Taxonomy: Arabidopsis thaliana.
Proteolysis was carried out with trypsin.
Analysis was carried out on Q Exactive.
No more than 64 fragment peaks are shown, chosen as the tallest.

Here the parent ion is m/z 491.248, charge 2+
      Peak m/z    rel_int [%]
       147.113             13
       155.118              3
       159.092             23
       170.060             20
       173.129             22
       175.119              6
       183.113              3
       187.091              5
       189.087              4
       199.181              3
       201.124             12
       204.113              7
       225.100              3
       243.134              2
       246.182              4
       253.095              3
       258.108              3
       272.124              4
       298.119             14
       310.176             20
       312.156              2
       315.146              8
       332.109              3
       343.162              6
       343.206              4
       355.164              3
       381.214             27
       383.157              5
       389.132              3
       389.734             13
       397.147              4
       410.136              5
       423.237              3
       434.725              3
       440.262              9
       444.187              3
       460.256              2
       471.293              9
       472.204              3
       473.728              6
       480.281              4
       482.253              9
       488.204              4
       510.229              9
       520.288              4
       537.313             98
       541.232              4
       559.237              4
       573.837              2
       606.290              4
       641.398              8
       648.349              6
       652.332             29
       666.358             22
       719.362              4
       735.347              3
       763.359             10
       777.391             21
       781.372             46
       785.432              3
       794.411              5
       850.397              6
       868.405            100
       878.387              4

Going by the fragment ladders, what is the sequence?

The precursor ion at m/z 491.248 carries charge 2+, so its neutral mass is 980.481 Da.

y-ion series, C-terminus onward, starting at 19.018 (water plus a proton):
y1 147.113: +128.095 = K
y2 310.176: +163.063 = Y
y3 381.214: +71.038 = A
y4 480.281: +99.067 = V
y6 652.332: +172.051 = possibly D + G
y7 781.372: +129.040 = E
y8 868.405: +87.033 = S
Spacing between the final y ion and MH+: 113.08 = L/I

Partial sequence: LSE[gap 172.051]VAYK. Mass does not tell L from I, so L stands for either.

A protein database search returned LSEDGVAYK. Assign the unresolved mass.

DG weighs 172.048, for the gap of 172.051.
The peptide's calculated mass is 980.481 Da.

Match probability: 99%
Fragment ions: {"y1": 147.113, "a2": 173.129, "b2-H2O": 183.113, "b2": 201.124, "int(DGV)": 272.124, "y2": 310.176, "b3-H2O": 312.156, "int(SED)": 332.109, "int(DGVA)": 343.162, "y3": 381.214, "int(SEDG)": 389.132, "y4": 480.281, "y6": 652.332, "y7-H2O": 763.359, "y7": 781.372, "y8-H2O": 850.397, "y8": 868.405}
Probably mixed in: DSHGIPQVK, charge 2, m/z 490.76; its peaks: y2 246.182, b4 397.147, y4 471.293, b5 510.229, y6 641.398, b7 735.347